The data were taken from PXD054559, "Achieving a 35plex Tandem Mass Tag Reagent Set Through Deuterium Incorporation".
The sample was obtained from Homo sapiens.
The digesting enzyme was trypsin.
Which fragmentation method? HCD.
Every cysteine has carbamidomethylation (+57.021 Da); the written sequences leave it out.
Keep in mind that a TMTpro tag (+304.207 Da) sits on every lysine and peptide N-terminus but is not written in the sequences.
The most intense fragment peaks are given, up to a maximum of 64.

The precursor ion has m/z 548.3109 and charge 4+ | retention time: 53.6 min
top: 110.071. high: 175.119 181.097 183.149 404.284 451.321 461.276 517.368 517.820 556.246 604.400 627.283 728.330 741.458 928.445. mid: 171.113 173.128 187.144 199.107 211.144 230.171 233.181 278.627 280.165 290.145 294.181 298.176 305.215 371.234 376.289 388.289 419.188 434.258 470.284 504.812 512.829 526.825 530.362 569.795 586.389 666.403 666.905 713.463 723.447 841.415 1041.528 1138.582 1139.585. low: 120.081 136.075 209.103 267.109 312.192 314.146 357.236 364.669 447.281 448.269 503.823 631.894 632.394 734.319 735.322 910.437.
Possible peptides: {"VISHPTLPISITAHEDR": "99%"}
Modified residues: only the fixed ones
Monoisotopic mass: 2189.2129 Da
Mass error: +0.7 ppm
Intensity explained: 84%
Protein match: Striatin (STRN, O43815)
Position in protein: 670-686
Taxon: Homo sapiens
Precursor neutral mass: 2189.214 Da
Marked peaks: immonium H 110.071 | internal PT-CO 171.113 | y1 175.119 | internal PT-H2O 181.097 | internal LP-CO 183.149 | internal PT 199.107 | internal AH 209.103 | internal LP 211.144 | internal HE 267.109 | y4^2 278.627 | internal PIS-H2O 280.165 | y2 290.145 | internal PTL-H2O 294.181 | internal PIS 298.176 | intact tag 305.215 | internal PTL 312.192 | y5^2 314.146 | y6^2 364.669 | b4^2 371.234 | a1 376.289 | b1 404.284 | y3 419.188 | b6-H2O^2 461.276 | b6^2 470.284 | b2 517.368 | b7-H2O^2 517.820 | b7^2 526.825 | y4 556.246 | y10^2 569.795 | b3-H2O 586.389 | b3 604.400 | y5 627.283 | b9^2 631.894 | b9^2 isotope 632.394 | b10-H2O^2 666.403 | b10-H2O^2 isotope 666.905 | a4 713.463 | b4-H2O 723.447 | y6 728.330 | b4 741.458 | y7 841.415 | y8-H2O 910.437 | y8 928.445 | y9 1041.528 | y10 1138.582 | y10 isotope 1139.585